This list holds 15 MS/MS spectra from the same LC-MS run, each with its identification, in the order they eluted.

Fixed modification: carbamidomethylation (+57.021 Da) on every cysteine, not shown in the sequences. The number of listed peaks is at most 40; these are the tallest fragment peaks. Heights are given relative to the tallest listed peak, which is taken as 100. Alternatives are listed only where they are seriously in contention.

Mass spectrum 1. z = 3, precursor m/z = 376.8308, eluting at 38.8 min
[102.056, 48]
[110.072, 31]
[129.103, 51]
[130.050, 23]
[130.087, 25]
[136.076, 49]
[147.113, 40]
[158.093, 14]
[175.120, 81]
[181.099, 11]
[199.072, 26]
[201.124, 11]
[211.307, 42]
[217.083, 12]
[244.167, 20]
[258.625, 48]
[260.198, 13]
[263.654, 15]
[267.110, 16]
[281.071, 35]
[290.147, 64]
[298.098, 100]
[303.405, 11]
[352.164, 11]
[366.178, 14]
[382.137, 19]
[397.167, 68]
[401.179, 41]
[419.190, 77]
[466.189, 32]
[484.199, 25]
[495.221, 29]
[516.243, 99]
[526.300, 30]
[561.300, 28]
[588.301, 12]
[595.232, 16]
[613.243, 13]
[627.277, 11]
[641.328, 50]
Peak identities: 175.120 is y1, 290.147 is y2, 419.190 is y3, 516.243 is y4, 258.625 is y4^2+, 298.098 is b2, 397.167 is b3, 484.199 is b4, 613.243 is b5, 158.093 is y1-NH3, 401.179 is y3-H2O, 627.277 is y5-H2O, 466.189 is b4-H2O, 595.232 is b5-H2O, 199.072 is internal SE-H2O, 217.083 is internal SE, 102.056 is imm. E, 110.072 is imm. H
Candidate: CHVSEPEDR
Chance of being right: 99%

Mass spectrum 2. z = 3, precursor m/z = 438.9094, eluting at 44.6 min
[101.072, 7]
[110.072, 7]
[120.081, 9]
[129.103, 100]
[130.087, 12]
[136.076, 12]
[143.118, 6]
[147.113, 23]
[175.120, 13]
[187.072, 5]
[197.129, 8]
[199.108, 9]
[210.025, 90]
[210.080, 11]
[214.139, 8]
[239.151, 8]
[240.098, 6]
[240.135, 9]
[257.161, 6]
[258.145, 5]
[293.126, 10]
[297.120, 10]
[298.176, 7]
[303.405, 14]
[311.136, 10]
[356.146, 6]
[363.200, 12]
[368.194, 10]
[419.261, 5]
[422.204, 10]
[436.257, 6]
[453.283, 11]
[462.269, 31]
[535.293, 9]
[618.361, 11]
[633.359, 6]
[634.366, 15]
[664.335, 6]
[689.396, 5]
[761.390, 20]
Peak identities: 147.113 is y1, 535.293 is y4, 664.335 is y5, 761.390 is y6, 257.161 is b2, 453.283 is b4, 129.103 is y1-H2O, 130.087 is y1-NH3, 239.151 is b2-H2O, 240.135 is b2-NH3, 436.257 is b4-NH3, 298.176 is internal PVT, 356.146 is internal PEE, 101.072 is imm. Q
Candidate: KQPVTPEEMKK
Chance of being right: 99%
Further peaks fit a co-eluting peptide: EGAGVVTSR (2+), giving 175.120 is y1, 187.072 is b2, 363.200 is y3, 462.269 is y4, 618.361 is y6, 689.396 is y7

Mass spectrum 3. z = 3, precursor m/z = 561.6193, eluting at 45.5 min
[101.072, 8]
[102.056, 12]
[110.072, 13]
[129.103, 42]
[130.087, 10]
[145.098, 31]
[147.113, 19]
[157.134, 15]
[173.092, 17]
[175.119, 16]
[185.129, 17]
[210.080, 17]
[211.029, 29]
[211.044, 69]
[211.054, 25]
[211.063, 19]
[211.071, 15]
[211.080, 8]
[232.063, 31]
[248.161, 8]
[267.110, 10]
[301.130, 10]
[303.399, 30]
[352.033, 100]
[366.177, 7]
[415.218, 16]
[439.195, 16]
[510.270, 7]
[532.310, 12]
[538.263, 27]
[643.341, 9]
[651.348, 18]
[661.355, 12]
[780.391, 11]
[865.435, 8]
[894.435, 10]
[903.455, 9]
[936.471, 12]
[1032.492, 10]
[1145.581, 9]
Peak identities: 147.113 is y1, 532.310 is y4, 661.355 is y5, 903.455 is y7, 1032.492 is y8, 1145.581 is y9, 173.092 is b2, 439.195 is b4, 538.263 is b5, 651.348 is b6, 780.391 is b7, 894.435 is b8, 129.103 is y1-H2O, 130.087 is y1-NH3, 643.341 is y5-H2O, 145.098 is a2, 510.270 is a5, 366.177 is internal EHV, 101.072 is imm. Q, 102.056 is imm. E, 110.072 is imm. H
Candidate: TAEHVIENQEEQKK
Chance of being right: 99%

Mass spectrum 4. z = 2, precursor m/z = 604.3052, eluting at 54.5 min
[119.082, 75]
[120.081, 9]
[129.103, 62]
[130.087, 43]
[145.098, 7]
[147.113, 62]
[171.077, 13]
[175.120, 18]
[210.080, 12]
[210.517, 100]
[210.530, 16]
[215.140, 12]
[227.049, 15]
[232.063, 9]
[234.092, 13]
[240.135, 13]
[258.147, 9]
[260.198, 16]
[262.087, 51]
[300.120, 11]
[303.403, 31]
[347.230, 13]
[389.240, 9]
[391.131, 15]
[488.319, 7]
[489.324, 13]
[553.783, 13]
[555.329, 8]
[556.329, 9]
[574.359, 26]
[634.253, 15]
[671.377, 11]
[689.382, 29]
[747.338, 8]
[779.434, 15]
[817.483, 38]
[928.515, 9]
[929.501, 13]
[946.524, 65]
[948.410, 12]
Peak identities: 147.113 is y1, 260.198 is y2, 347.230 is y3, 574.359 is y5, 689.382 is y6, 817.483 is y7, 946.524 is y8, 553.783 is y9^2+, 262.087 is b2, 391.131 is b3, 634.253 is b5, 747.338 is b6, 948.410 is b8, 129.103 is y1-H2O, 130.087 is y1-NH3, 671.377 is y6-H2O, 928.515 is y8-H2O, 929.501 is y8-NH3, 234.092 is a2, 240.135 is internal EK-H2O, 258.147 is internal EK
Candidate: TCEKDLNSLK
Chance of being right: 99%

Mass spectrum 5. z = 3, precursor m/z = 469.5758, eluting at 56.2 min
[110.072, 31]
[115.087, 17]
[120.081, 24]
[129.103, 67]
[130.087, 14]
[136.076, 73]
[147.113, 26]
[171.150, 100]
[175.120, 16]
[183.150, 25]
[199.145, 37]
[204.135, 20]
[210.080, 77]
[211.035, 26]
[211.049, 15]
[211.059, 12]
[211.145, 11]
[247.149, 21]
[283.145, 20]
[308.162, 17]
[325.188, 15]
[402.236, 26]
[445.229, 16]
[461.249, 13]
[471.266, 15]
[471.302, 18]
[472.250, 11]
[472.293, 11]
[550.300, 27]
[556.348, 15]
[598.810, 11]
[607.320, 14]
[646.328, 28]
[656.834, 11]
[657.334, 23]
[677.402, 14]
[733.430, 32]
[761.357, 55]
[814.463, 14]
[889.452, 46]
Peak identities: 147.113 is y1, 204.135 is y2, 402.236 is y4, 677.402 is y6, 814.463 is y7, 472.250 is y8^2+, 129.103 is y1-H2O, 130.087 is y1-NH3, 283.145 is b3-H2O, 110.072 is imm. H, 120.081 is imm. F, 136.076 is imm. Y
Candidate: VSNYEHFKPTGK
Chance of being right: 99%

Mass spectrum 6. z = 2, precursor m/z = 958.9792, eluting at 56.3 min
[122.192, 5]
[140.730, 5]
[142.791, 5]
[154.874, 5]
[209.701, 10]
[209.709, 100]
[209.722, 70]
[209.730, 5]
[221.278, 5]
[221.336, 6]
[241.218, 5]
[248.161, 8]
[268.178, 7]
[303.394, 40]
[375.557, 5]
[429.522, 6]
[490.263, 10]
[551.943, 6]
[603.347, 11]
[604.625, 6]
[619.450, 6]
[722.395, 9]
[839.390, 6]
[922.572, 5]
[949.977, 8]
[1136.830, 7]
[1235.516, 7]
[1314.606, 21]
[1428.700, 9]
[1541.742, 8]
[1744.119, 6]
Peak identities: 248.161 is y2, 490.263 is y4, 603.347 is y5, 722.395 is b6, 1314.606 is b11, 1541.742 is b13, 268.178 is b2-NH3, 949.977 is prec-H2O^2+
Candidate: KRPQPDNAEYDINQTK
Chance of being right: 90%

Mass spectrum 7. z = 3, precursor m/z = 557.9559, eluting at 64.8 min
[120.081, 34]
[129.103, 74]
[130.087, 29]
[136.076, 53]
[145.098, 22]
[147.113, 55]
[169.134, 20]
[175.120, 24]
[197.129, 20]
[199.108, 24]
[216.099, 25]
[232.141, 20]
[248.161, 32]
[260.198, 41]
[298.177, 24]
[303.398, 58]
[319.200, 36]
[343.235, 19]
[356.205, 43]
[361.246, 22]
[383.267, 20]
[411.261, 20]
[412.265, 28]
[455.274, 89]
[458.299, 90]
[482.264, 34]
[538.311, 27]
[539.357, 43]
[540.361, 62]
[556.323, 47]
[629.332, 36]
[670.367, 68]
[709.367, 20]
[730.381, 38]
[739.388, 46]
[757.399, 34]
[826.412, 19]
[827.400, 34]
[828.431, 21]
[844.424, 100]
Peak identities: 147.113 is y1, 248.161 is y2, 319.200 is y3, 482.264 is y4, 629.332 is y5, 730.381 is y6, 844.424 is y7, 356.205 is b3, 455.274 is b4, 556.323 is b5, 670.367 is b6, 757.399 is b7, 828.431 is b8, 129.103 is y1-H2O, 130.087 is y1-NH3, 826.412 is y7-H2O, 827.400 is y7-NH3, 538.311 is b5-H2O, 739.388 is b7-H2O, 216.099 is internal TN, 120.081 is imm. F, 136.076 is imm. Y
Candidate: RQAVTNSANTFYATK
Chance of being right: 99%

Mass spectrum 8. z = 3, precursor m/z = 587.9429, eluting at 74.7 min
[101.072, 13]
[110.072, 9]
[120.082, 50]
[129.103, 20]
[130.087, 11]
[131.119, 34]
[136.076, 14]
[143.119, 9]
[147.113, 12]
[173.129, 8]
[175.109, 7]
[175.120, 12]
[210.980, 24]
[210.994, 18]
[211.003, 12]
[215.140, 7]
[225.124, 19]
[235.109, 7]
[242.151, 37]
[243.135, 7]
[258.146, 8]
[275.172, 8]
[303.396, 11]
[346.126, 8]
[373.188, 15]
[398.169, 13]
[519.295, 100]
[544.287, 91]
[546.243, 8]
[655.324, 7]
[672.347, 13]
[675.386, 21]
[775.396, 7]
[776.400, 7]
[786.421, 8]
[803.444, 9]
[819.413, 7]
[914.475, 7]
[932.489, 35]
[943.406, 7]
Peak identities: 175.120 is y1, 544.287 is y5, 672.347 is y6, 819.413 is y7, 546.243 is b5, 943.406 is b9, 655.324 is y6-NH3, 173.129 is a2, 346.126 is internal TED, 373.188 is internal FQP, 398.169 is internal DPAN, 101.072 is imm. Q, 120.082 is imm. F
Candidate: VTTEDPANDFQPNTGR
Chance of being right: 90%

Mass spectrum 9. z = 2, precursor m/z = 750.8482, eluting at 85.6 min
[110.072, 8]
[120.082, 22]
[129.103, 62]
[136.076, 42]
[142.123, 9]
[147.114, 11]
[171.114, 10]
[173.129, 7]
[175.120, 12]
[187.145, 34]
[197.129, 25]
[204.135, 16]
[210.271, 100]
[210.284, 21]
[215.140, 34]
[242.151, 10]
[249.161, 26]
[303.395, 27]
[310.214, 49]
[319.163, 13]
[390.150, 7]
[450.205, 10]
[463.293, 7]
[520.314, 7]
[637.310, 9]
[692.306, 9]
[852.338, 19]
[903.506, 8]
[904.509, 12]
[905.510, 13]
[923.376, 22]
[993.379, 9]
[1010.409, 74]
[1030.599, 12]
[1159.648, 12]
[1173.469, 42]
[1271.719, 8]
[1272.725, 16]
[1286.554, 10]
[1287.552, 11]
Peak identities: 147.114 is y1, 204.135 is y2, 319.163 is y3, 450.205 is y4, 692.306 is y6, 852.338 is y7, 923.376 is y8, 1010.409 is y9, 1173.469 is y10, 1286.554 is y11, 215.140 is b2, 129.103 is y1-H2O, 993.379 is y9-NH3, 197.129 is b2-H2O, 310.214 is b3-H2O, 187.145 is a2, 136.076 is imm. Y, 1287.552 is y11 isotope
Candidate: LTLYSACNQMDGK
Chance of being right: 99%

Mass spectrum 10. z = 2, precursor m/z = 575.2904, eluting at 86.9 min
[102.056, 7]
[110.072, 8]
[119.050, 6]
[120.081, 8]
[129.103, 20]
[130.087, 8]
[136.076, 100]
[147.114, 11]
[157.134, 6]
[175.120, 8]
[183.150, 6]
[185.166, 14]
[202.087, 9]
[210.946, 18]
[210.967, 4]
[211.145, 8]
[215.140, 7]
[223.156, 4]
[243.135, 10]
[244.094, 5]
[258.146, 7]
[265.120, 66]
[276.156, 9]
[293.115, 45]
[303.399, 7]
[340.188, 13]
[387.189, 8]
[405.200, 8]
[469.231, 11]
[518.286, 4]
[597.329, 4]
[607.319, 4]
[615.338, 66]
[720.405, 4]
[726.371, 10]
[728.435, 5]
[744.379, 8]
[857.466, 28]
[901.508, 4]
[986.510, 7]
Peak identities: 147.114 is y1, 276.156 is y2, 405.200 is y3, 518.286 is y4, 615.338 is y5, 744.379 is y6, 857.466 is y7, 986.510 is y8, 293.115 is b2, 129.103 is y1-H2O, 130.087 is y1-NH3, 258.146 is y2-H2O, 387.189 is y3-H2O, 597.329 is y5-H2O, 726.371 is y6-H2O, 265.120 is a2, 183.150 is internal PL-CO, 211.145 is internal PL, 215.140 is internal EL-CO, 243.135 is internal EL, 340.188 is internal LEP, 469.231 is internal ELEP, 102.056 is imm. E, 136.076 is imm. Y
Candidate: YELEPLEEK
Chance of being right: 99%

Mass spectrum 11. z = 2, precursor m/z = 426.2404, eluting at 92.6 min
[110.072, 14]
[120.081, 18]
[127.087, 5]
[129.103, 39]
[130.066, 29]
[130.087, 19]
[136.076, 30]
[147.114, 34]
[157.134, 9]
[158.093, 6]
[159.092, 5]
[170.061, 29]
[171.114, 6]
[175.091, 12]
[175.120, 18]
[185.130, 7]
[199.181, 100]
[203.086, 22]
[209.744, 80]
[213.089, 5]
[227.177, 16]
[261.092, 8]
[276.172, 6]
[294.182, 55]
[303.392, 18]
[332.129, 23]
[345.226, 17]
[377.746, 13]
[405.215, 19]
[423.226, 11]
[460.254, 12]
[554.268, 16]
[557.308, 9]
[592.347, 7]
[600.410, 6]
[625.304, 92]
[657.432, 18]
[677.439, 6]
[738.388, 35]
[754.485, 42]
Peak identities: 147.114 is y1, 294.182 is y2, 423.226 is y3, 554.268 is y4, 625.304 is y5, 738.388 is y6, 227.177 is b2, 129.103 is y1-H2O, 130.087 is y1-NH3, 276.172 is y2-H2O, 405.215 is y3-H2O, 199.181 is a2, 157.134 is internal IA-CO, 175.091 is internal AM-CO, 185.130 is internal IA, 203.086 is internal AM, 261.092 is internal ME, 332.129 is internal AME, 120.081 is imm. F
Candidate: IIAMEFK
Chance of being right: 99%

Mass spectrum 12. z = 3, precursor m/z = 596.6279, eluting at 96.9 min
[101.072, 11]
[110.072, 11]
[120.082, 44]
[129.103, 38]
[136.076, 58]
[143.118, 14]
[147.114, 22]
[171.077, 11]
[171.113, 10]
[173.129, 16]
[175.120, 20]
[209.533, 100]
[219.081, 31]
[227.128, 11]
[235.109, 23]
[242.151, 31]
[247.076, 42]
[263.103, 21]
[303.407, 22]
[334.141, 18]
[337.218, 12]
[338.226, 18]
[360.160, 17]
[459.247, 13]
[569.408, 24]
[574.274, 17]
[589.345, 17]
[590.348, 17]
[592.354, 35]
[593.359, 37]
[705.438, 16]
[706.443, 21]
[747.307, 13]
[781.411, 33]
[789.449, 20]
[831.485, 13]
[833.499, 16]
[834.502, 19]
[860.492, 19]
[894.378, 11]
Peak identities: 147.114 is y1, 781.411 is y7, 747.307 is b6, 894.378 is b7, 129.103 is y1-H2O, 242.151 is internal LGA, 110.072 is imm. H, 120.082 is imm. F, 136.076 is imm. Y
Candidate: IHDHDEFLGAETYLK
Chance of being right: 90%

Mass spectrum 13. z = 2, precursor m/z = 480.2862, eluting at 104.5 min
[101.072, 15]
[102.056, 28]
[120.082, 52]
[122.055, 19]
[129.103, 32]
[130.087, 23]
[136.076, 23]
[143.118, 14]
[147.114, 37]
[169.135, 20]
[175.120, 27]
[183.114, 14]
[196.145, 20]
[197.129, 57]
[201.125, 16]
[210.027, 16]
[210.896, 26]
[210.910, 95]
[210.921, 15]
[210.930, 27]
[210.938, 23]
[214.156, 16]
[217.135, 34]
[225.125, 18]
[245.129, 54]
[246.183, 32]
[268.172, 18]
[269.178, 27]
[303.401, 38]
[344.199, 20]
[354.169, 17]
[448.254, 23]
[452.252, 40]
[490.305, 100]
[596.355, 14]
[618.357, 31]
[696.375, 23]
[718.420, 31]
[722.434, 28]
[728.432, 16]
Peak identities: 147.114 is y1, 246.183 is y2, 490.305 is y4, 718.420 is y6, 129.103 is y1-H2O, 130.087 is y1-NH3, 225.125 is b2-NH3, 354.169 is b3-NH3, 452.252 is b4-H2O, 696.375 is b6-H2O, 101.072 is a1, 214.156 is a2, 344.199 is internal VPF, 102.056 is imm. E, 120.082 is imm. F
Candidate: QLEVPFVK
Chance of being right: 99%

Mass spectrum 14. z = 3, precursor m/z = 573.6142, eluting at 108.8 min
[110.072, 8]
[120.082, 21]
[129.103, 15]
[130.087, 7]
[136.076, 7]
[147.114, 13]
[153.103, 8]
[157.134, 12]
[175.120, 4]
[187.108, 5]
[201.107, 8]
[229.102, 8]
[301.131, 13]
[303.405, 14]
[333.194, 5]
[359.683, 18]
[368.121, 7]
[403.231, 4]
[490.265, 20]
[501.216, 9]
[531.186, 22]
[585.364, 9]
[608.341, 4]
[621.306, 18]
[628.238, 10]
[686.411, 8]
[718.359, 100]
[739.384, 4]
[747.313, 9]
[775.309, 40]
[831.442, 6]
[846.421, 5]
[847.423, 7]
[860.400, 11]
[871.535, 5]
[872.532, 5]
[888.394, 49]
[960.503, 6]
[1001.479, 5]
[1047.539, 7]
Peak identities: 147.114 is y1, 403.231 is y4, 490.265 is y5, 621.306 is y6, 718.359 is y7, 359.683 is y7^2+, 831.442 is y8, 301.131 is b2, 531.186 is b4, 628.238 is b5, 775.309 is b6, 888.394 is b7, 1001.479 is b8, 129.103 is y1-H2O, 130.087 is y1-NH3, 747.313 is a6, 860.400 is a7, 201.107 is internal PM-CO, 229.102 is internal PM, 368.121 is internal HDD, 501.216 is internal PMSNA, 110.072 is imm. H, 120.082 is imm. F, 136.076 is imm. Y
Candidate: YHDDPFLIPMSNAAK
Chance of being right: 99%

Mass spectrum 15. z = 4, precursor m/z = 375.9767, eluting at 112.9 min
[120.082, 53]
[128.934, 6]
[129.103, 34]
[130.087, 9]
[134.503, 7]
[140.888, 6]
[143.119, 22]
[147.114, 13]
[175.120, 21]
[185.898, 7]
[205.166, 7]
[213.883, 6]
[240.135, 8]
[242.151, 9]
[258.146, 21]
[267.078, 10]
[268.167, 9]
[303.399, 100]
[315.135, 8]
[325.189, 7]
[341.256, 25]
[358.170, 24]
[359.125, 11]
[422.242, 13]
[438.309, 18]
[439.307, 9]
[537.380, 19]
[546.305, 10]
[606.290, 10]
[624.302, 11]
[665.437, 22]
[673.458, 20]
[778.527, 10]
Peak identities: 147.114 is y1, 422.242 is y3, 624.302 is y5, 341.256 is b3, 438.309 is b4, 537.380 is b5, 665.437 is b7, 778.527 is b8, 129.103 is y1-H2O, 130.087 is y1-NH3, 258.146 is y2-NH3, 606.290 is y5-H2O, 242.151 is internal AGL, 268.167 is internal PVA, 325.189 is internal PVAG, 120.082 is imm. F
Candidate: KLVPVAGLVDSFQK
Chance of being right: 99%

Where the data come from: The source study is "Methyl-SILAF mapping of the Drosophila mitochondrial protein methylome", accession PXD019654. The sample was sourced from Drosophila melanogaster. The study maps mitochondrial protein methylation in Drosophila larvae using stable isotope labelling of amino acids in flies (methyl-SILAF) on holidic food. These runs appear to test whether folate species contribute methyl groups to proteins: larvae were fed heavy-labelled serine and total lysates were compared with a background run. Digested with trypsin. Fragment ions were generated by HCD.